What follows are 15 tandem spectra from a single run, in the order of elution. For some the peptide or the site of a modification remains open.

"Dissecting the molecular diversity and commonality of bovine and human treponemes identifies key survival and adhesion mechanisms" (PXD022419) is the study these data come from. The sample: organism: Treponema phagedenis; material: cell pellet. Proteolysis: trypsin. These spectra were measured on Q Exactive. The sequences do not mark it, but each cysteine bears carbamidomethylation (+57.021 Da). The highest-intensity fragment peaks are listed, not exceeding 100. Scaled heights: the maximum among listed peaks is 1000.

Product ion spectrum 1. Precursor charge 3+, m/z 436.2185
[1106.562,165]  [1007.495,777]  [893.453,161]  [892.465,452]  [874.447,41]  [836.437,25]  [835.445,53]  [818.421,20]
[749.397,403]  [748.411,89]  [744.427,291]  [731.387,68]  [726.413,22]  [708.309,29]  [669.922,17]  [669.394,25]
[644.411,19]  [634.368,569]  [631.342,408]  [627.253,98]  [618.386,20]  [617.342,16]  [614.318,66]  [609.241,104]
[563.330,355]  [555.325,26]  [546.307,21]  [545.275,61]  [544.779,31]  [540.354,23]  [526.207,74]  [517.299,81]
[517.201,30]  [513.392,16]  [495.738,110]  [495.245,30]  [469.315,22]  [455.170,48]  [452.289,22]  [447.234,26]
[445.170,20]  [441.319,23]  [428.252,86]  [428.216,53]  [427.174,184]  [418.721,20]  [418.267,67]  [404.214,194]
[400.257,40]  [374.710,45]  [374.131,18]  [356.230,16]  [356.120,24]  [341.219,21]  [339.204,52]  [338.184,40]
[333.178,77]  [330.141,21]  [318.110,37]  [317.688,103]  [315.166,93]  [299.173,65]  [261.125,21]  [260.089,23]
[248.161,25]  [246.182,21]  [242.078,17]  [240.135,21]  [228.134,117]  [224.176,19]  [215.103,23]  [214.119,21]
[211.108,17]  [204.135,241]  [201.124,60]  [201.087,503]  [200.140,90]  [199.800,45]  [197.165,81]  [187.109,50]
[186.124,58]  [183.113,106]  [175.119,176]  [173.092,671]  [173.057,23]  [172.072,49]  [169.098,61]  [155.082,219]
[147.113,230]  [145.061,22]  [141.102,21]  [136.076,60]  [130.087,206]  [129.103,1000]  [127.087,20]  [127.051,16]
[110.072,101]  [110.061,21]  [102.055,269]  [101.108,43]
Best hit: AEVN[+0.9840]GSNAKPYR (0.95)
Precursor mass error: +1.8 ppm
Annotated peaks: imm K (101.11), imm E (102.06), internal-GS-H2O (127.05), imm Y (136.08), internal-GS (145.06), internal-N[+0.9840]G (173.06), a2 (173.09), y1 (175.12), internal-VN[+0.9840]-CO (187.11), internal-AK (200.14), b2 (201.09), internal-VN[+0.9840] (215.10), internal-N[+0.9840]GS-H2O (242.08), internal-N[+0.9840]GS (260.09), internal-PY (261.13), y5++ (317.69), internal-GSNA (330.14), y2 (338.18), internal-N[+0.9840]GSN (374.13), y6++ (374.71), y9-H2O++ (495.25), y9-NH3++ (495.74), y10-H2O++ (544.78), y10-NH3++ (545.28), y4-NH3 (546.31), y4 (563.33), y5-NH3 (617.34), y5 (634.37), y6-NH3 (731.39), y6 (748.41), y7-NH3 (818.42), y7 (835.45), y8-H2O (874.45), y8 (892.47), y9 (1007.50), y10 (1106.56)

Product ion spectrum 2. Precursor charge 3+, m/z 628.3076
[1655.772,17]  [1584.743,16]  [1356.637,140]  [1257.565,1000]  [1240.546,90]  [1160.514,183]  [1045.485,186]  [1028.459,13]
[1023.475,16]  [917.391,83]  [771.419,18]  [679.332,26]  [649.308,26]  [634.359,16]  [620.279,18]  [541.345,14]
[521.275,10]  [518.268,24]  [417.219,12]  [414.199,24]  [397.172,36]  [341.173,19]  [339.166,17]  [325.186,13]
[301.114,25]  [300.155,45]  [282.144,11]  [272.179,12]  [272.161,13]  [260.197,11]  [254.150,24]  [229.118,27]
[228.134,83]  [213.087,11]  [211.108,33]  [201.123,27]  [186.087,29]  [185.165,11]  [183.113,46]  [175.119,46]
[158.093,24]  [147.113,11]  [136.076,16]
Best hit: LNADIVPDKN[-17.0265]GNMTQNR (0.35); alternatively LNADIVPDKNGN[-17.0265]MTQNR (0.35); alternatively anything else (0.30)
Same sequence; the site is what is uncertain.
Annotated peaks (best match): y1-NH3 (158.09), y1 (175.12), internal-NA (186.09), internal-DI-CO (201.12), b2-NH3 (211.11), internal-PD (213.09), b2 (228.13), internal-DI (229.12), b3-NH3 (282.14), internal-ADI (300.16), internal-NAD (301.11), b4-NH3 (397.17), b4 (414.20), y3 (417.22), y4 (518.27), y11-H2O++ (620.28), y5 (649.31), y8 (917.39), y9-NH3 (1028.46), y9 (1045.49), y10 (1160.51), y11-NH3 (1240.55), y11 (1257.57), y12 (1356.64), y14 (1584.74), y15 (1655.77)

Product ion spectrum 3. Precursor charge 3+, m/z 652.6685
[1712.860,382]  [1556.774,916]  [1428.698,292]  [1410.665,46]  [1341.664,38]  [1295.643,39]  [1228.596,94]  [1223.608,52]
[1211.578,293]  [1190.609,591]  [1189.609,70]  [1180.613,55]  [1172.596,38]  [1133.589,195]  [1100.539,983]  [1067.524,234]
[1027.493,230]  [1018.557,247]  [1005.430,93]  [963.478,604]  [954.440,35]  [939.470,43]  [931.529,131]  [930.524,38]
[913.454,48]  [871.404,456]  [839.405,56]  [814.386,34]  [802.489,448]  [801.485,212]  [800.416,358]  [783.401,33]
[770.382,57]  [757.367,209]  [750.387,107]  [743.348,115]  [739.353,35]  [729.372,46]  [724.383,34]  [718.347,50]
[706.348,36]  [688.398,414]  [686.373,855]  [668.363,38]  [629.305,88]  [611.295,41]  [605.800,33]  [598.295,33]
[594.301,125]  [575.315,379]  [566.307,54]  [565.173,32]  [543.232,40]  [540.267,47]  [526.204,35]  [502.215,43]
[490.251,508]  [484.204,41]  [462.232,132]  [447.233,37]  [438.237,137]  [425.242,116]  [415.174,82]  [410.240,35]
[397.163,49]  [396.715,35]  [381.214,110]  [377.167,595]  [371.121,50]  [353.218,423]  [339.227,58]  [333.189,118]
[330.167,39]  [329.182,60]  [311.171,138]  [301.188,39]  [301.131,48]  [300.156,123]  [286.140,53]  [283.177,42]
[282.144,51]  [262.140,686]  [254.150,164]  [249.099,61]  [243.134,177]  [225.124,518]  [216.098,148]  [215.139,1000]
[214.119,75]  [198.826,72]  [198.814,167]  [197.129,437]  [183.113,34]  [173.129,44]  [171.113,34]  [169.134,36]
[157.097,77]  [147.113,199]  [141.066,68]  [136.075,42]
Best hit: ELGVGASLQHYNPVIDDK with an M+1 precursor (0.99)
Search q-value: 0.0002
Annotated peaks: imm Y (136.08), y1 (147.11), internal-GV (157.10), internal-PV-CO (169.13), internal-LG (171.11), internal-PV (197.13), internal-GVG (214.12), a2 (215.14), internal-GAS (216.10), b2-H2O (225.12), b2 (243.13), y2 (262.14), b3-H2O (282.14), b3 (300.16), internal-HY (301.13), internal-NPV (311.17), internal-SLQ (329.18), y3 (377.17), b4-H2O (381.21), internal-HYN (415.17), internal-PVID (425.24), b5-H2O (438.24), y4 (490.25), internal-PVIDD (540.27), internal-QHYN (543.23), y10-H2O++ (605.80), y6-H2O (668.36), y6 (686.37), y12-NH3++ (706.35), y14-NH3++ (770.38), y7 (800.42), y8 (963.48), y9 (1100.54), y10-NH3 (1211.58), y10 (1228.60), y14 (1556.77), y16 (1712.86)

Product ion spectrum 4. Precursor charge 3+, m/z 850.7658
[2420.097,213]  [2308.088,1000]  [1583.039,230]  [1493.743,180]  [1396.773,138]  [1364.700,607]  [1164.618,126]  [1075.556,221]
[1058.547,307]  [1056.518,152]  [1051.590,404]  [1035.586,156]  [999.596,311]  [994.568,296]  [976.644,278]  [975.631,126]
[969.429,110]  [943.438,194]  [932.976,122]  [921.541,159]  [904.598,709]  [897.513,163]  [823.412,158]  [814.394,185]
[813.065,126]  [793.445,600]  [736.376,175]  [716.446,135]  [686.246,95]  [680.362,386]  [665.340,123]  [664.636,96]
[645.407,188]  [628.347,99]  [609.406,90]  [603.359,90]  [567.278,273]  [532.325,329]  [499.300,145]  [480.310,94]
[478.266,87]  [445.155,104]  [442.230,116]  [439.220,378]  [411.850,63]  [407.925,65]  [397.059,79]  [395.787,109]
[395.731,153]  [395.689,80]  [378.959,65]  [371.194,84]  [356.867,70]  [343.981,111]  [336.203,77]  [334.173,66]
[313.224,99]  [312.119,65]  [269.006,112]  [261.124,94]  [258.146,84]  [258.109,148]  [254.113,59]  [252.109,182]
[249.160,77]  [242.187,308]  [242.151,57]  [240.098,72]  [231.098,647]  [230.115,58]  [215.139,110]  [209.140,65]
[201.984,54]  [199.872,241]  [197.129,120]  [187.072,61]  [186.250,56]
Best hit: LKADEEQELEAEENKLLQYEK with an M+1 precursor (0.90)
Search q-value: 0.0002
Annotated peaks: b2 (242.19), y2-H2O (258.15), b3 (313.22), internal-QEL (371.19), y3 (439.22), internal-ADEE (445.16), y4 (567.28), y5 (680.36), y6 (793.45), b7 (814.39), y7 (921.54), b8 (943.44), y8 (1035.59), b9 (1056.52), y9 (1164.62), y11 (1364.70), y12 (1493.74), y19 (2308.09)

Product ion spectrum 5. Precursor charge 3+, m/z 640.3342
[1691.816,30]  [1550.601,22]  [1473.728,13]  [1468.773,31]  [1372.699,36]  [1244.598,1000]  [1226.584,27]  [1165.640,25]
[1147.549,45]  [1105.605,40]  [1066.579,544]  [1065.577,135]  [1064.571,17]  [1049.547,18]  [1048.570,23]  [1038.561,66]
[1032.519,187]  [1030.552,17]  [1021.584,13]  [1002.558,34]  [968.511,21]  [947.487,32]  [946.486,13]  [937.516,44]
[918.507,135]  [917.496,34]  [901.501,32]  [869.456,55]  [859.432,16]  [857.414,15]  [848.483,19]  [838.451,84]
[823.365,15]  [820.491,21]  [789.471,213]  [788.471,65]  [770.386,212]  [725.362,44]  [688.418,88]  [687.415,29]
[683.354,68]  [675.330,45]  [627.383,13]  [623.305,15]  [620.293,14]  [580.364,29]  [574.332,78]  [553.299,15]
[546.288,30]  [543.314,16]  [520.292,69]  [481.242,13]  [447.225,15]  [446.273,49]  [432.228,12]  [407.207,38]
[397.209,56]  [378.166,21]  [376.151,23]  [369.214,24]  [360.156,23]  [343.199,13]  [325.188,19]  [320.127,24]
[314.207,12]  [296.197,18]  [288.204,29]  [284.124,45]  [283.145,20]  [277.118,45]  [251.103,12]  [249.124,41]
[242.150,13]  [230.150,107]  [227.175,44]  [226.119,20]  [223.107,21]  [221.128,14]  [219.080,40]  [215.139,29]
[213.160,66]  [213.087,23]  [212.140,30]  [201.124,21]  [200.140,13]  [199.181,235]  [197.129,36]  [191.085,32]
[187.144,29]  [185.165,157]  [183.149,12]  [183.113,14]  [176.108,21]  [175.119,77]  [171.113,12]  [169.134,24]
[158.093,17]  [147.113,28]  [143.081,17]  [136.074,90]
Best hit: LISMTKPDYVSYLTMR with an M+1 precursor (0.99)
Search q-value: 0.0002
Annotated peaks: imm Y (136.07), y1-NH3 (158.09), y1 (175.12), internal-IS-H2O (183.11), internal-LT-CO (187.14), internal-SM-CO (191.09), internal-LT-H2O (197.13), a2 (199.18), internal-IS (201.12), internal-TK-H2O (212.14), internal-PD (213.09), internal-LT (215.14), internal-SM (219.08), internal-SY-CO (223.11), b2 (227.18), internal-TK (230.15), internal-SY (251.10), b3-H2O (296.20), b3 (314.21), internal-SMT (320.13), internal-PDY (376.15), internal-DYV (378.17), y3 (407.21), y4 (520.29), y5 (683.35), y6 (770.39), y7 (869.46), y8 (1032.52), y9 (1147.55), y10-H2O (1226.58), y10 (1244.60), y11 (1372.70), y14 (1691.82)

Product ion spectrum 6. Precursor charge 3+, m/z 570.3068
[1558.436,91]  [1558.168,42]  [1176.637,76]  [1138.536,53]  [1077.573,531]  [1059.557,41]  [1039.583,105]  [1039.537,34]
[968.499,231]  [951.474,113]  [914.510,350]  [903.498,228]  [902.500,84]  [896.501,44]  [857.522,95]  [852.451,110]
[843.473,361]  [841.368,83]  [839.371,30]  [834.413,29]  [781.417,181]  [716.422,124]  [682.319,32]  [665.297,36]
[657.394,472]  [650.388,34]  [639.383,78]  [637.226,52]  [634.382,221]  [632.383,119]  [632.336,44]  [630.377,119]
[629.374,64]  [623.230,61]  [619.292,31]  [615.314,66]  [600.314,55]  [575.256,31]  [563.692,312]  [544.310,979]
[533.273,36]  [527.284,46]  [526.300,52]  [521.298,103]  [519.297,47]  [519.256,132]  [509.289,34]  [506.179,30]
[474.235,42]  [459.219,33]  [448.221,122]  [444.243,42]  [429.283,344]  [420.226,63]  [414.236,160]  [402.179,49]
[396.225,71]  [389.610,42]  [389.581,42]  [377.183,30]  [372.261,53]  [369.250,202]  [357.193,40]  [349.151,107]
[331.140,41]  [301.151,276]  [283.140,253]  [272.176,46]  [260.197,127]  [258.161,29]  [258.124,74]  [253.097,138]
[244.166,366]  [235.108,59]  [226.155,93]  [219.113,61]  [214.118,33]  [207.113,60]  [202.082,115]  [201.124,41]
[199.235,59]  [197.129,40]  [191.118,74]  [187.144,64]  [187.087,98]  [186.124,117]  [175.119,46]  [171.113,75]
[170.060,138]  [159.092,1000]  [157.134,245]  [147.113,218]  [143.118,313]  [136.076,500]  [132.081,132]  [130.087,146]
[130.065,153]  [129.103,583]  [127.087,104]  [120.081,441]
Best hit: IAFSNVYAWLN[+0.9840]GKPK (0.99)
Precursor mass error: +0.1 ppm
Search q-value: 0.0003
Annotated peaks: imm F (120.08), y1-H2O (129.10), y1-NH3 (130.09), imm Y (136.08), y1 (147.11), a2 (157.13), imm W (159.09), internal-GK (186.12), internal-AF-CO (191.12), internal-SN (202.08), internal-FS-CO (207.11), internal-NV (214.12), internal-AF (219.11), y2-H2O (226.16), internal-FS (235.11), y2 (244.17), internal-AW (258.12), internal-SNV-H2O (283.14), internal-SNV (301.15), internal-FSN-H2O (331.14), internal-FSN (349.15), y3 (372.26), internal-NVY (377.18), internal-LN[+0.9840]GK (414.24), y4 (429.28), internal-FSNV (448.22), y5-NH3 (527.28), b5 (533.27), y5 (544.31), b6-NH3 (615.31), b6 (632.34), y6 (657.39), y7 (843.47), y8 (914.51), y9 (1077.57), y10 (1176.64)

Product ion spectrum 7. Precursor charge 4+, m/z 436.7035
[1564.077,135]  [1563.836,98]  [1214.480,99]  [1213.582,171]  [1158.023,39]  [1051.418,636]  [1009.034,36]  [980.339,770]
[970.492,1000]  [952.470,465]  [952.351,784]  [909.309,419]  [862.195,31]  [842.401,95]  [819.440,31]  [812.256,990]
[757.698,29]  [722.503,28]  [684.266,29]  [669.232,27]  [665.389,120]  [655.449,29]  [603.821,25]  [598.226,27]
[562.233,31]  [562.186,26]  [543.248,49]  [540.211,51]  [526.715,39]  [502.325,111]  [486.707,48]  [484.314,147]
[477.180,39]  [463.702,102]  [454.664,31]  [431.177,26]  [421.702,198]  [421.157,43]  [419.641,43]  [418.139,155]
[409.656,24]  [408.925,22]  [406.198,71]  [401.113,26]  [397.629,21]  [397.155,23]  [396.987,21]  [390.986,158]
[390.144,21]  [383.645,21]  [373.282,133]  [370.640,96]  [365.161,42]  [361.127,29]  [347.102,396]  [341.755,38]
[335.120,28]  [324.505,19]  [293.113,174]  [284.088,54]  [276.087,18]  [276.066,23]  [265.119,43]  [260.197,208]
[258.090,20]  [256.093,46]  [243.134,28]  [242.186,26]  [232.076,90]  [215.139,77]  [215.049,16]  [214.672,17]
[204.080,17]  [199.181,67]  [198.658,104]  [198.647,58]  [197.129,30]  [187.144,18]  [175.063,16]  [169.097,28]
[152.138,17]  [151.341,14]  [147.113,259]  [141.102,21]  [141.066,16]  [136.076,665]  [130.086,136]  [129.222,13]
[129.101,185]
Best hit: ACDALGADPAVYELLK with a calcium ion in place of two protons (+37.947 Da) (unlocalised) (0.90)
Annotated peaks: y1-H2O (129.10), y1-NH3 (130.09), imm Y (136.08), internal-PA-CO (141.10), y1 (147.11), internal-PA (169.10), y3++ (187.14), a2 (204.08), internal-EL-CO (215.14), b2 (232.08), y2-H2O (242.19), internal-EL (243.13), y2 (260.20), internal-YE-CO (265.12), internal-CD (276.07), internal-YE (293.11), b3 (347.10), y3 (373.28), a4 (390.14), internal-YEL (406.20), b4 (418.14), y4-H2O (484.31), y4 (502.33), y5 (665.39), b8 (812.26), b9 (909.31), a10 (952.35), b10 (980.34), y11 (1213.58)

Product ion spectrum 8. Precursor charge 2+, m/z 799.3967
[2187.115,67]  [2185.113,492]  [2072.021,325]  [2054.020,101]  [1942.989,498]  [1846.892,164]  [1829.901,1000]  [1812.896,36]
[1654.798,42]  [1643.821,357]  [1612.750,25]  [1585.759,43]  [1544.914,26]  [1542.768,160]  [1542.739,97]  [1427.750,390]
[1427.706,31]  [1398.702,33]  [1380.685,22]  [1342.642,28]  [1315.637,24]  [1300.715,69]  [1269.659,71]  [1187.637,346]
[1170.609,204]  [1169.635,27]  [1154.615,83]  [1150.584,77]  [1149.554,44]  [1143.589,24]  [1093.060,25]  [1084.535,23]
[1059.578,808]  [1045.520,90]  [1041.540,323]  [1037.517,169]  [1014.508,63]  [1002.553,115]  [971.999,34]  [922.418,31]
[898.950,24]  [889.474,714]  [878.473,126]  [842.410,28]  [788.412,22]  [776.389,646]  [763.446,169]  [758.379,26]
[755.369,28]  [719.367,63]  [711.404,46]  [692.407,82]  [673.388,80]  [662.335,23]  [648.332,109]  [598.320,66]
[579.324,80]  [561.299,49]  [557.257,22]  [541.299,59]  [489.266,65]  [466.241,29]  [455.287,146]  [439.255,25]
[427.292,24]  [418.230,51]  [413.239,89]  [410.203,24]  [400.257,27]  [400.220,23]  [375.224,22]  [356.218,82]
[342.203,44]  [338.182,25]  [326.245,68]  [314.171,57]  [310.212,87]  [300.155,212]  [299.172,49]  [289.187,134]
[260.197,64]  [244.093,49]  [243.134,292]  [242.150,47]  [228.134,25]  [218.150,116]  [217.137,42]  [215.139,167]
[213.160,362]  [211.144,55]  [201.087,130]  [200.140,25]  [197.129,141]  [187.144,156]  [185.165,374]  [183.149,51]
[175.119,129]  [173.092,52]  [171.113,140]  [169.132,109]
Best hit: AEENLYDALLQYR (0.90)
Precursor mass error: +0.3 ppm
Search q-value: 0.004
Annotated peaks: a2 (173.09), y1 (175.12), b2 (201.09), y2 (338.18), y3 (466.24), b5 (557.26), y4 (579.32), y5 (692.41), y12-NH3++ (755.37), y6 (763.45), y7 (878.47), y8 (1041.54), y9 (1154.62), y11-NH3 (1380.69)

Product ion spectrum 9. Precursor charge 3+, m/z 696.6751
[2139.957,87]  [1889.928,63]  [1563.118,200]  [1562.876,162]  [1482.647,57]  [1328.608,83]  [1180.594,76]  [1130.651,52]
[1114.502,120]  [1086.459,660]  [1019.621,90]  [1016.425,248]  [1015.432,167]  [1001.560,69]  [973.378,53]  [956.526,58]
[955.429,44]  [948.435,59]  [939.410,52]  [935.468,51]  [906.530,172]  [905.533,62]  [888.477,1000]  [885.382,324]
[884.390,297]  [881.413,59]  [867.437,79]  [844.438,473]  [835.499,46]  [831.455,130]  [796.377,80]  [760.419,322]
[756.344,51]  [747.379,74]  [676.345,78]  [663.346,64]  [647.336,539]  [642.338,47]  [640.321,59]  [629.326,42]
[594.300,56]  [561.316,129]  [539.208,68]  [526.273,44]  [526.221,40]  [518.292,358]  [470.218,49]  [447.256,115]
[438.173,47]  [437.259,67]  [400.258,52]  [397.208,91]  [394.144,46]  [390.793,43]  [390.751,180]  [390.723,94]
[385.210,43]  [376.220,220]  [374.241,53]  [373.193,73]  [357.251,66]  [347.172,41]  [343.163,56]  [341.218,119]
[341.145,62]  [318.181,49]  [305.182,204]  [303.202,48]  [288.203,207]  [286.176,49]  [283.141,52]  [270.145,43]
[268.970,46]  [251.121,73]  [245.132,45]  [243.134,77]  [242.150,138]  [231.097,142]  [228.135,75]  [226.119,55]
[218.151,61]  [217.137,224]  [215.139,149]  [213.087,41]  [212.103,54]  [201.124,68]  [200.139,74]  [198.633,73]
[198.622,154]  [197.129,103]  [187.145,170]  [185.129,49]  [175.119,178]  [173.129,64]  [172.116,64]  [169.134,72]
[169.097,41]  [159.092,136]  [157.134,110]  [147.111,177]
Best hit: GIFAHNDEMALGAIEAAASAK with an M+1 precursor (0.70); alternatively GIFAHN[+0.9840]DEMALGAIEAAASAK (0.05); alternatively anything else (0.25)
The extra dalton could be deamidation or an isotope peak.
Annotated peaks (best match): y1 (147.11), y2-H2O (200.14), y2-NH3 (201.12), y2 (218.15), internal-ALG (242.15), y3 (305.18), b3 (318.18), internal-EAAA (343.16), internal-MALG (373.19), y4 (376.22), internal-AIEA (385.21), internal-AHND (438.17), y5 (447.26), internal-FAHN (470.22), y6 (518.29), b5 (526.27), y7-H2O (629.33), b6 (640.32), y7 (647.34), y8 (760.42), y9 (831.46), b8 (884.39), y10 (888.48), y11 (1001.56), b9 (1015.43), b10 (1086.46)

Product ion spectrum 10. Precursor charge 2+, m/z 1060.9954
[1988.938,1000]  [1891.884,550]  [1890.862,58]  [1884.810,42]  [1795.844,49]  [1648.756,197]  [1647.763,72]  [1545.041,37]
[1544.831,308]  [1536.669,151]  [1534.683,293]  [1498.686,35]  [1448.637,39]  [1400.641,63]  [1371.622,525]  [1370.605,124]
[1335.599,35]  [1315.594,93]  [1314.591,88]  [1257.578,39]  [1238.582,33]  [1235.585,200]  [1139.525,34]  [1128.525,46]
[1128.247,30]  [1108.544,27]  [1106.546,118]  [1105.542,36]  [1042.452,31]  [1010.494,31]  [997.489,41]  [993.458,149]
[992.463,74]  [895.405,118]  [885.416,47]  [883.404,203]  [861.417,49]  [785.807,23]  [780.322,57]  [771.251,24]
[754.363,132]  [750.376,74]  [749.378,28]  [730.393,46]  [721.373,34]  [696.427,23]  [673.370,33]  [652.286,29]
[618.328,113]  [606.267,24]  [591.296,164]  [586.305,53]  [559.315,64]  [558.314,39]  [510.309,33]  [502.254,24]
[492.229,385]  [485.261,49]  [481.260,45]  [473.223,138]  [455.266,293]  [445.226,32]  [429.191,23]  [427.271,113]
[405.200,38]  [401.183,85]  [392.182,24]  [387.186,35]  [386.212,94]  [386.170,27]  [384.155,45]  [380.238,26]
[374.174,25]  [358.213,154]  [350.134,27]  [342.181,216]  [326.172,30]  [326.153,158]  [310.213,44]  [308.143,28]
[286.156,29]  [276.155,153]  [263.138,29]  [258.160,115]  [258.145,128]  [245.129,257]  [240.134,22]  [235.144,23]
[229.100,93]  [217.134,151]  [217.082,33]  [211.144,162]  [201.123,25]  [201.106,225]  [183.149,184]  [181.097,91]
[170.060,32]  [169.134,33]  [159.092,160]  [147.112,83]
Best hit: MPPFLYGGEMIEYVSEEK with an M+2 precursor (0.99)
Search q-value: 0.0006
Annotated peaks: y1 (147.11), a2 (201.11), b2 (229.10), y2-H2O (258.15), y2 (276.16), b3-H2O (308.14), b3 (326.15), internal-PPF (342.18), internal-PFL (358.21), internal-EMI (374.17), y3-H2O (387.19), internal-EYV (392.18), y3 (405.20), a4 (445.23), internal-PPFL (455.27), b4 (473.22), y4 (492.23), a5 (558.31), a5 13C (559.32), b5 (586.31), y5 (591.30), internal-PPFLY (618.33), a6 (721.37), b6 (749.38), b6 13C (750.38), y6 (754.36), y7 (883.40), b9 (992.46), b9 13C (993.46), y10-H2O (1238.58), y12 (1370.61), y16 (1890.86)

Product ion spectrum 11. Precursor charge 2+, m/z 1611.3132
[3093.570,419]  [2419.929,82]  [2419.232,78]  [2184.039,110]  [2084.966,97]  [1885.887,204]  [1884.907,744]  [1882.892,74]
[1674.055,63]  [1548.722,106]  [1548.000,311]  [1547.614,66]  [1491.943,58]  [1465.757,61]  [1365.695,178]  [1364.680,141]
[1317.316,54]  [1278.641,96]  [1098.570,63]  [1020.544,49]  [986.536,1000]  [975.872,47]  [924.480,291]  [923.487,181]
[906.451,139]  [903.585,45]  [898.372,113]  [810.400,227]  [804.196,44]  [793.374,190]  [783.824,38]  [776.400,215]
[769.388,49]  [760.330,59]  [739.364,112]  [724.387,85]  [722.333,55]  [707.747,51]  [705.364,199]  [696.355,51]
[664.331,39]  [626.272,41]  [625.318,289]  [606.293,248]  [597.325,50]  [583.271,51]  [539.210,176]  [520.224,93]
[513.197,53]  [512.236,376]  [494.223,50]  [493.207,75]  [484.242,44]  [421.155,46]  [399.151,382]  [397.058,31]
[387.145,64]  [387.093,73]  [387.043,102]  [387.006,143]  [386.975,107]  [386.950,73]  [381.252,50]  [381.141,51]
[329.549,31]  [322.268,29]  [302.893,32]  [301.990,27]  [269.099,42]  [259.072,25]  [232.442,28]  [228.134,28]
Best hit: AILNPGDEIIVAEPCYVSYQ[+0.9840]PLAVLCDAK with an M+2 precursor (0.90)
Annotated peaks: internal-LN (228.13), internal-PLAV (381.25), internal-PGDE (399.15), internal-PCY (421.16), y4 (493.21), internal-PGDEI (512.24), internal-PCYV (520.22), y5 (606.29), internal-PGDEII (625.32), b7-NH3 (664.33), y6 (705.36), y7 (776.40), b8-NH3 (793.37), b8 (810.40), b9-NH3 (906.45), b9 (923.49), y9 (986.54), y11 (1278.64), y16 (1884.91), y18 (2084.97), y19 (2184.04)

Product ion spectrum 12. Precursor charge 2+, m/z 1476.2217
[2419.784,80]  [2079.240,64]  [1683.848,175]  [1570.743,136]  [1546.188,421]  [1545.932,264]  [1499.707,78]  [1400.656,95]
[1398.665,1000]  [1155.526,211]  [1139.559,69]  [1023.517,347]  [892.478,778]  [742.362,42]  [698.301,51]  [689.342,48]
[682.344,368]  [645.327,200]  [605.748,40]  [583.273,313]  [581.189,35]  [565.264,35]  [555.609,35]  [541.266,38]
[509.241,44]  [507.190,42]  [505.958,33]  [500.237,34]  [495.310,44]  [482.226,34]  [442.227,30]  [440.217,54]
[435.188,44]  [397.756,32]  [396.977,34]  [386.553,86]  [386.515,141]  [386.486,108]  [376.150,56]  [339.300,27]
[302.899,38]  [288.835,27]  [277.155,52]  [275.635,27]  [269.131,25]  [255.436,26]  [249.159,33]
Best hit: LYYSLEGAEEIIATPYDMPIVGYN[+0.9840]TK (0.75); alternatively anything else (0.25)
Annotated peaks: a2 (249.16), b2 (277.16), internal-PYD (376.15), internal-VGYN[+0.9840] (435.19), b3 (440.22), internal-PYDM (507.19), b4-H2O (509.24), y5-H2O (565.26), y5 (583.27), internal-PIVGYN[+0.9840] (645.33), y6 (682.34), y8 (892.48), y9 (1023.52), b10 (1155.53), y12 (1398.67), y13 (1499.71), y14 (1570.74), y15 (1683.85)

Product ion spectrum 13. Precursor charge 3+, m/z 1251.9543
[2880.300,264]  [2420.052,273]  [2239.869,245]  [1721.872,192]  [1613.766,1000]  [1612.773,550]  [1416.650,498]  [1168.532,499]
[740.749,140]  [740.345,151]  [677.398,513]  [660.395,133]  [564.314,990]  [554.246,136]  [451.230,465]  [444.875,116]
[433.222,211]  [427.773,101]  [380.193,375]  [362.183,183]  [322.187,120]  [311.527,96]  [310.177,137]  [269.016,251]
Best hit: EIHALLPDESKEYADLLMAPVFTGEELSVDEYK with an M+2 precursor (0.90)
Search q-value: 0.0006
Annotated peaks: y2 (310.18), internal-IHA (322.19), b3-H2O (362.18), b3 (380.19), b4-H2O (433.22), b4 (451.23), y4 (554.25), b5 (564.31), b6 (677.40), y6 (740.35), y10 (1168.53), y12 (1416.65), y14 (1612.77), y14 13C (1613.77)

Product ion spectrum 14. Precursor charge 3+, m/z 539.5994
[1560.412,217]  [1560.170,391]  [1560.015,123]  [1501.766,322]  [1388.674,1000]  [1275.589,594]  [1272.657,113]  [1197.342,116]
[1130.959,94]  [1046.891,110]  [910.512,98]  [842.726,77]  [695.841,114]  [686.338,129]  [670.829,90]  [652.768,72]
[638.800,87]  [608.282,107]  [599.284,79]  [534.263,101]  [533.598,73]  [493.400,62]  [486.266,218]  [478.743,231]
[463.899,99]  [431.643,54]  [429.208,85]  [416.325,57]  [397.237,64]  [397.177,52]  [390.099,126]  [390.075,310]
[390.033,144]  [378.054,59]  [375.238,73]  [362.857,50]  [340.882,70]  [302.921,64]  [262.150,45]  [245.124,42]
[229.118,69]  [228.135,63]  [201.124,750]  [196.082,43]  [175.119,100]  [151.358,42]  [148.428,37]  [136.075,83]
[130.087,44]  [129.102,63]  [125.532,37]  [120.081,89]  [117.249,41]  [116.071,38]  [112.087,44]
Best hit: DILSYAIAVEELSR + a calcium ion in place of two protons (+37.947 Da) (site open) (0.40); alternatively anything else (0.60)
Annotated peaks: imm R-NH3 (112.09), imm Y (136.08), y1 (175.12), a2 (201.12), b2 (229.12), y2-NH3 (245.12), y2 (262.15), y3 (375.24), y4-H2O (486.27), precursor-H2O+++ (533.60), y11 (1275.59), y12 (1388.67), y13 (1501.77)

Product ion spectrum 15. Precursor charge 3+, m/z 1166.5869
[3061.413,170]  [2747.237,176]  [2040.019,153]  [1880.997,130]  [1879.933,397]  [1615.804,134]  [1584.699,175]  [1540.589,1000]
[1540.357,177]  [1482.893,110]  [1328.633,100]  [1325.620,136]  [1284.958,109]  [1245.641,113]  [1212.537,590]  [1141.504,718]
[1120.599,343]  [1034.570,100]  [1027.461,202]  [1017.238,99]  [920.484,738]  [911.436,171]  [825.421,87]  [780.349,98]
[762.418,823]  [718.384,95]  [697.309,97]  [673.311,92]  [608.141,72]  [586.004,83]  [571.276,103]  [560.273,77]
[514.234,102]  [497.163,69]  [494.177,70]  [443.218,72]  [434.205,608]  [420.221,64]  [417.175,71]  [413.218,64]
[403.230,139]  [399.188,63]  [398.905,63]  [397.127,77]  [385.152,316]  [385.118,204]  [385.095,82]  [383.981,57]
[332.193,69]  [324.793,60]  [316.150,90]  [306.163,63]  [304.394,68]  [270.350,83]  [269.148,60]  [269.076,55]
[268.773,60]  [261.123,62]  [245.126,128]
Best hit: GGVPAVKPELFEQTLAYIEELAGGPAADTEHMR with an M+1 precursor (0.60); alternatively anything else (0.40)
Annotated peaks: y2 (306.16), y3 (443.22), y9++ (514.23), y5 (673.31), b14-H2O++ (718.38), y9 (1027.46), y11 (1141.50), y12 (1212.54), y13 (1325.62)